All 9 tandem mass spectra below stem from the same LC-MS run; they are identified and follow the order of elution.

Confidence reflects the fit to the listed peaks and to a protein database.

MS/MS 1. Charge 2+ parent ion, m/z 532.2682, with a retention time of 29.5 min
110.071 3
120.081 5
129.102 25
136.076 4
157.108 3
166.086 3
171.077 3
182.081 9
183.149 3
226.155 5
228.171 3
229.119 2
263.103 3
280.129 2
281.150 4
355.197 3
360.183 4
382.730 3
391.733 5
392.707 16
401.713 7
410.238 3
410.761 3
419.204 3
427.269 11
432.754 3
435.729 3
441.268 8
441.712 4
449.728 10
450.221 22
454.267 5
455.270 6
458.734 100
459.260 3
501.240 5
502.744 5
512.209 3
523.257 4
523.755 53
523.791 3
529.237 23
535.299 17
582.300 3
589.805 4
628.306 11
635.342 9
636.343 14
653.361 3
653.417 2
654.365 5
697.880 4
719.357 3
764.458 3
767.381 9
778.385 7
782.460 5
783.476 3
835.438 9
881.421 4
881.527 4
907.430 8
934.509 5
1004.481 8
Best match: RENEVRNF
Confidence: 0.99
Precursor mass error: +1.1 ppm
Measured neutral mass: 1062.522 Da
Identified fragments:
- prec-NH3++, 523.755
- b4, 529.237
- y4, 535.299
- b6++, 392.707
- b5, 628.306
- b7++, 449.728
- b6-NH3, 767.381
- y7, 907.430
- y6, 778.385
- a4, 501.240
- immonium F, 120.081
- prec-H2O++, 523.257
- b7-NH3, 881.421
- y2-NH3, 263.103
- y1, 166.086
- y3-NH3, 419.204
- b4-NH3, 512.209
- y2, 280.129

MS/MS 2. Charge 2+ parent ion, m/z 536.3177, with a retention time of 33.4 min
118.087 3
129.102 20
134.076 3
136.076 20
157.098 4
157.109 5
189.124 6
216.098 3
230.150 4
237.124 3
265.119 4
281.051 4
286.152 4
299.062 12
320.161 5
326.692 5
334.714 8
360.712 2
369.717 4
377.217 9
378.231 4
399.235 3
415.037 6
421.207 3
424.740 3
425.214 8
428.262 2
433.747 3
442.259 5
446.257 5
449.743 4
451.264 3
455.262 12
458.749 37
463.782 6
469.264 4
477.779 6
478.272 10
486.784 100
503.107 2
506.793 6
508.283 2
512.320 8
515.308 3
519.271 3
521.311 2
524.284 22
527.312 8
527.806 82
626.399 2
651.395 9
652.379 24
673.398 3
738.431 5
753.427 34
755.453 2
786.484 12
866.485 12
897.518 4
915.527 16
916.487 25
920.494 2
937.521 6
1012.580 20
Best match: RELIRSQAV
Confidence: 0.99
Precursor mass error: +1.1 ppm
Measured neutral mass: 1070.621 Da
Identified fragments:
- prec-NH3++, 527.806
- y8, 915.527
- b7-NH3, 866.485
- y7, 786.484
- b5-NH3, 651.395
- b5++, 334.714
- b4, 512.320
- prec-H2O++, 527.312
- b8++, 477.779
- y2, 189.124
- b8-NH3, 937.521
- b6-NH3, 738.431
- b7++, 442.259
- b6-NH3++, 369.717
- b6++, 378.231
- b2, 286.152
- y8-H2O, 897.518
- b8-NH3++, 469.264
- y6, 673.398
- b7-NH3++, 433.747
- y1, 118.087
- b3, 399.235
- b6, 755.453
Probably mixed in: GVYTKVSRY [z=2] - b2 157.098, b3 320.161, b4 421.207, y3 425.214, y4 524.284, y5 652.379, y6 753.427, y7 916.487

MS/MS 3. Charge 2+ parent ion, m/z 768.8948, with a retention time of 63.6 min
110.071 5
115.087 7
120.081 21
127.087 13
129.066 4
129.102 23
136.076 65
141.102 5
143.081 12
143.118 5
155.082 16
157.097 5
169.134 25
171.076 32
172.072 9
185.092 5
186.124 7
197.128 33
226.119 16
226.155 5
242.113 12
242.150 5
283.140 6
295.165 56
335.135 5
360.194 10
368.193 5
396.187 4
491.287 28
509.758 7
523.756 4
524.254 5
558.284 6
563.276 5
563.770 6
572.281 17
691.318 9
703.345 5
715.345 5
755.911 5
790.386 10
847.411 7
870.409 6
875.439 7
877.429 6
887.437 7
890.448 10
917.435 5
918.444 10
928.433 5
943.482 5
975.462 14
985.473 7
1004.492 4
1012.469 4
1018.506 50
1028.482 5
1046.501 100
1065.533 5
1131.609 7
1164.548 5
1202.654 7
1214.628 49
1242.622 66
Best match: GNYAERVGAGAPVYL
Confidence: 0.99
Precursor mass error: +1.2 ppm
Measured neutral mass: 1535.775 Da
Identified fragments:
- b11, 1046.501
- b13, 1242.622
- immonium Y, 136.076
- y2, 295.165
- a11, 1018.506
- a13, 1214.628
- internal PV, 197.128
- y4, 491.287
- internal PV-CO, 169.134
- internal VG-CO, 129.102
- b12++, 572.281
- internal GAP, 226.119
- b10, 975.462
- a9, 890.448
- b7, 790.386
- internal PVY, 360.194
- b9, 918.444
- b6, 691.318
- b2, 172.072
- y12, 1202.654
- b8, 847.411
- y11, 1131.609
- b12-NH3++, 563.770
- internal VG, 157.097
- b12-H2O++, 563.276
- b11-H2O, 1028.482
- b3, 335.135
- b11++ iso1, 524.254
- b14++, 703.345
- b11++, 523.756
- internal GA, 129.066

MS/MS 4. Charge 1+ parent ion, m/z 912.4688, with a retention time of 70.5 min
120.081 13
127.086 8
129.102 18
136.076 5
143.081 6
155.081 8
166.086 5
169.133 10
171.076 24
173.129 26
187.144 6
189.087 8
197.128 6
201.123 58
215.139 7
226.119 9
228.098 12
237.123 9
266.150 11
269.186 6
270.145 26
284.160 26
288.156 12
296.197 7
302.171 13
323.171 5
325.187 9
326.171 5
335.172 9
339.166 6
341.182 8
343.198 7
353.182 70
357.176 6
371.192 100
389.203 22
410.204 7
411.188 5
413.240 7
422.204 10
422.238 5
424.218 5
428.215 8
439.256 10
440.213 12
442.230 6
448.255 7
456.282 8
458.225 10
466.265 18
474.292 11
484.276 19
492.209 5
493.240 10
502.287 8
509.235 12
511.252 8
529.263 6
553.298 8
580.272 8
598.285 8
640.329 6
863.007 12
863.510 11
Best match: SLSTISSAF
Confidence: 0.98
Precursor mass error: +1.7 ppm
Measured neutral mass: 911.462 Da
Identified fragments:
- b4-H2O, 371.192
- b2, 201.123
- internal LST-H2O, 284.160
- a2, 173.129
- b4, 389.203
- b5-H2O, 484.276
- internal LST, 302.171
- immonium F, 120.081
- b3, 288.156
- a5, 474.292
- y2, 237.123
- b5, 502.287
- y1, 166.086
- y4, 411.188

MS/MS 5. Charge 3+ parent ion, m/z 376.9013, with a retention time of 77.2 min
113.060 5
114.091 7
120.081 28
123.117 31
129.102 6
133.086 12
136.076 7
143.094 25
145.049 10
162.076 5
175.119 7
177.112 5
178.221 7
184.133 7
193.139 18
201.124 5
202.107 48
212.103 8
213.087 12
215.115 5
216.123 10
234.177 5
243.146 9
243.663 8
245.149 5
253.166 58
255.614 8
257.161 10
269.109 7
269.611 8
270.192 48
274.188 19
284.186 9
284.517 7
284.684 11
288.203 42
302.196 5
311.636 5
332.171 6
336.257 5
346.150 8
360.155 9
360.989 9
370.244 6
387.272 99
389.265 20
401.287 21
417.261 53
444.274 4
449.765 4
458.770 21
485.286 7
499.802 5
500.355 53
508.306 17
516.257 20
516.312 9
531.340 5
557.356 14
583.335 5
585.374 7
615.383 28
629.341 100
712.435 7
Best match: IRFPDILRV
Confidence: 0.99
Precursor mass error: +0.5 ppm
Measured neutral mass: 1127.682 Da
Identified fragments:
- b5, 629.341
- y3, 387.272
- b2-NH3, 253.166
- y4, 500.355
- b3, 417.261
- b2, 270.192
- y5, 615.383
- immonium F, 120.081
- a3, 389.265
- internal RFPD, 516.257
- y2, 274.188
- y8++, 508.306
- internal PD, 213.087
- y2-NH3, 257.161
- internal FPD, 360.155
- y6, 712.435
- y3-NH3, 370.244

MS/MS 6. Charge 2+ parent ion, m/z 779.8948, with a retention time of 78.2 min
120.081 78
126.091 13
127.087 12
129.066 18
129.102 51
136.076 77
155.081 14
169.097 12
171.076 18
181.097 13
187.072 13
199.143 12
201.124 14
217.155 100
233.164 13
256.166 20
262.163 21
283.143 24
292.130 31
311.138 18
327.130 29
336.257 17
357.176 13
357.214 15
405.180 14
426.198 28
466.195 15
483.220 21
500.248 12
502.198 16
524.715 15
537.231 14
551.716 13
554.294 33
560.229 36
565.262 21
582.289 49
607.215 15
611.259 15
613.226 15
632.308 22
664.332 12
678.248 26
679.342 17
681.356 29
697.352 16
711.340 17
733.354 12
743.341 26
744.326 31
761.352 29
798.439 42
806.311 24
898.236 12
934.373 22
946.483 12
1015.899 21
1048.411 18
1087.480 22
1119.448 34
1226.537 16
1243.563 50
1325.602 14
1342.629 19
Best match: GM[Oxidation]SLNLEPDNVGVVV
Confidence: 0.90
Precursor mass error: +2.7 ppm
Measured neutral mass: 1557.775 Da
Identified fragments:
- y2, 217.155
- b12, 1243.563
- internal PDNVGV, 582.289
- y8, 798.439
- b7-NH3, 744.326
- internal PDN, 327.130
- b7, 761.352
- internal PDNV, 426.198
- b7-H2O, 743.341
- b6, 632.308
- b10, 1087.480
- internal PDNVG, 483.220
- internal VGV, 256.166
- b13, 1342.629
- b7-CH4SO, 697.352
- b12-NH3, 1226.537
- b5-NH3, 502.198
- b13-NH3, 1325.602
- b4, 405.180
- internal NLE, 357.176
- y2-H2O, 199.143
- a7, 733.354

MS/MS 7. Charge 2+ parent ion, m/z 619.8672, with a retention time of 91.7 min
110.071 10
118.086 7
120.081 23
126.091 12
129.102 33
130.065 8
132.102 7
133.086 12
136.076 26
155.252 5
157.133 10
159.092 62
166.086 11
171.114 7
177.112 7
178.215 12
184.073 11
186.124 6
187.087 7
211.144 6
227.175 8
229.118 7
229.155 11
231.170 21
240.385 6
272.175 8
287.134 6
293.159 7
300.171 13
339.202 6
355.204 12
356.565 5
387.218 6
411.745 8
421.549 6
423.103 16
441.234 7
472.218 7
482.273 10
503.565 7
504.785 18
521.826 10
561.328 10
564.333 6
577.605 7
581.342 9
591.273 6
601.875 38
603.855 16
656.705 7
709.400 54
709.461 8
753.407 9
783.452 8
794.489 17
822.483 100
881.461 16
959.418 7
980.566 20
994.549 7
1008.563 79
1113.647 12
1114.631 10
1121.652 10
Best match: RLPDVQLWLV
Confidence: 0.99
Precursor mass error: +1.3 ppm
Measured neutral mass: 1237.720 Da
Identified fragments:
- b7, 822.483
- b8, 1008.563
- immonium W, 159.092
- b6, 709.400
- y2, 231.170
- a8, 980.566
- b8++, 504.785
- a7, 794.489
- internal LW, 300.171
- b6++, 355.204
- b9, 1121.652
- b4, 482.273
- b9++, 561.328
- b5, 581.342
- b7++, 411.745
- internal LW-CO, 272.175
- y1, 118.086
- internal LP, 211.144

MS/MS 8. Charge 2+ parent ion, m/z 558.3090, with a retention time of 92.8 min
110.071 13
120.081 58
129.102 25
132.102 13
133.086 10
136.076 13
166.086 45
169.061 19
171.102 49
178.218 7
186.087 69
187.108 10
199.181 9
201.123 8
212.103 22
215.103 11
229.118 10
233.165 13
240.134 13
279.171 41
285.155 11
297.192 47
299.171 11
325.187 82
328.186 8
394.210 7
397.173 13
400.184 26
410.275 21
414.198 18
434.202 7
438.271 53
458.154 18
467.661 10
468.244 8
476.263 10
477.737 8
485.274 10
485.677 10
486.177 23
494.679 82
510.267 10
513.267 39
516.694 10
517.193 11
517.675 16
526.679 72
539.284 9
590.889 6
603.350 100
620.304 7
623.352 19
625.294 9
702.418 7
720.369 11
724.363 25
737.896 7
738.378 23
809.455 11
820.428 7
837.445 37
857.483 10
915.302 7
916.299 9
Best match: GQIDVPGGILF
Confidence: 0.99
Precursor mass error: +1.1 ppm
Measured neutral mass: 1114.603 Da
Identified fragments:
- y6, 603.350
- internal PGGI, 325.187
- b2, 186.087
- immonium F, 120.081
- internal PGGIL, 438.271
- y1, 166.086
- y2, 279.171
- b5, 513.267
- b9, 837.445
- b8, 724.363
- internal PGG, 212.103
- b2-NH3, 169.061
- b4, 414.198
- b4-NH3, 397.173
- b3, 299.171
- a9, 809.455
- a5, 485.274
- internal IDV, 328.186
- b9-NH3, 820.428
- y7, 702.418

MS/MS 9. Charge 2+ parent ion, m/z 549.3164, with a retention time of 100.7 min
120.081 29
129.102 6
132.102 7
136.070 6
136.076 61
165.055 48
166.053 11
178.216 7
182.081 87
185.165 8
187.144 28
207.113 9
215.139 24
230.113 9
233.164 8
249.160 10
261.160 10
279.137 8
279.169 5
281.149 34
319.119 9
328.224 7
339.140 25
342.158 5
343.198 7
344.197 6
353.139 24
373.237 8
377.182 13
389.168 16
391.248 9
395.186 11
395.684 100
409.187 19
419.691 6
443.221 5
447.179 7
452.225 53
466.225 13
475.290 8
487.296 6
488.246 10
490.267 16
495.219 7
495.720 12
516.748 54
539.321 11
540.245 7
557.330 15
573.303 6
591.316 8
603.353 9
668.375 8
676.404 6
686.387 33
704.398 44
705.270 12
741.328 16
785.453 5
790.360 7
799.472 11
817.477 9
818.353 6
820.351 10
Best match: TLITQFLVY
Confidence: 0.99
Precursor mass error: +1.3 ppm
Measured neutral mass: 1096.618 Da
Identified fragments:
- y1, 182.081
- immonium Y, 136.076
- b6, 704.398
- y2, 281.149
- b6-H2O, 686.387
- immonium F, 120.081
- a2, 187.144
- b2, 215.139
- internal ITQF, 490.267
- b5, 557.330
- internal TQF, 377.182
- b5-H2O, 539.321
- b7-H2O, 799.472
- b7, 817.477
- b3, 328.224
- internal ITQ, 343.198
- a6, 676.404

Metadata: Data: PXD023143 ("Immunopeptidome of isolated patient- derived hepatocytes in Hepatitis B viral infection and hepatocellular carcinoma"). Sampled organism(s): Homo sapiens. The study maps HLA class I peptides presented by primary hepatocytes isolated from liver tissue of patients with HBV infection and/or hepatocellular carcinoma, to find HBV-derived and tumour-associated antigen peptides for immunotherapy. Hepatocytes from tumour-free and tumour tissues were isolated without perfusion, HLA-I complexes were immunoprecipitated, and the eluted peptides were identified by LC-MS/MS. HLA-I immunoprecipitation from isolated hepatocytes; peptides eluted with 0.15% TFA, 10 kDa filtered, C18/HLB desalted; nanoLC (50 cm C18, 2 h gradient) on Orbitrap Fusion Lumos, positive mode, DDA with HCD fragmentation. Measurement was carried out with no protease digestion. Fragmentation: HCD; instrument: Orbitrap Fusion Lumos.